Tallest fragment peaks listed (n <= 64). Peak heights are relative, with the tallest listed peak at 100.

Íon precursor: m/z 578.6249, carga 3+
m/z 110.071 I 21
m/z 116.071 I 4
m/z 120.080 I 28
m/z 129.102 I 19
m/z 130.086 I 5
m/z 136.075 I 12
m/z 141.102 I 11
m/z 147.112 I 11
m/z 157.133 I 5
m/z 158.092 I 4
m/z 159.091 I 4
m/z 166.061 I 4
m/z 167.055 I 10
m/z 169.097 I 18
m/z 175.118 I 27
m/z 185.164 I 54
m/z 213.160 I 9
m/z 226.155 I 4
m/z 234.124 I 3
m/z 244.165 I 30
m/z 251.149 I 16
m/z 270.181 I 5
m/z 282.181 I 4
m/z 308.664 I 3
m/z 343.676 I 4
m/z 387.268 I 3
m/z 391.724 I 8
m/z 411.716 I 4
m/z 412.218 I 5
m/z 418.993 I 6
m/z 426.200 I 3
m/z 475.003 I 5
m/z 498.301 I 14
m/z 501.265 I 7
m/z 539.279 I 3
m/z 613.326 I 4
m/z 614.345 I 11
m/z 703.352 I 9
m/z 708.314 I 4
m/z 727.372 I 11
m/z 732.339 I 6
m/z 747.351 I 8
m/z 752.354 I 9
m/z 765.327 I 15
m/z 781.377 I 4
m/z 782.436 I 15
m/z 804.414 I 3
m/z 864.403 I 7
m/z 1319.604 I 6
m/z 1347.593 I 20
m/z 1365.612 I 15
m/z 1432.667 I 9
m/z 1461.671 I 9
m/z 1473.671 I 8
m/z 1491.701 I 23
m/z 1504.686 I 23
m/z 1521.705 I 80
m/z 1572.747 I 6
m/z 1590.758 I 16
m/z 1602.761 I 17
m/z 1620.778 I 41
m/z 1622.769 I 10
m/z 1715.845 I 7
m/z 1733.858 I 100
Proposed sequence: unknown

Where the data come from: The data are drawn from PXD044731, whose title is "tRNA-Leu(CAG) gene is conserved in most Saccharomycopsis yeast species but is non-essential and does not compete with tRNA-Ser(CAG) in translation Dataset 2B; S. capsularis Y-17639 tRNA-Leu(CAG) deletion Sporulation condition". The sample originates from Saccharomycopsis capsularis. Experimental condition: strain: NRRL Y-17639; genotype: tRNA-Leu(CAG) deletion; material: cells; treatment: sporulation condition; medium: YM agar; time: 24 days at 25 °C. The sample was digested using trypsin. Spectrometer: Q Exactive. Fragments with a clear isotope pattern were recalculated as singly charged ions.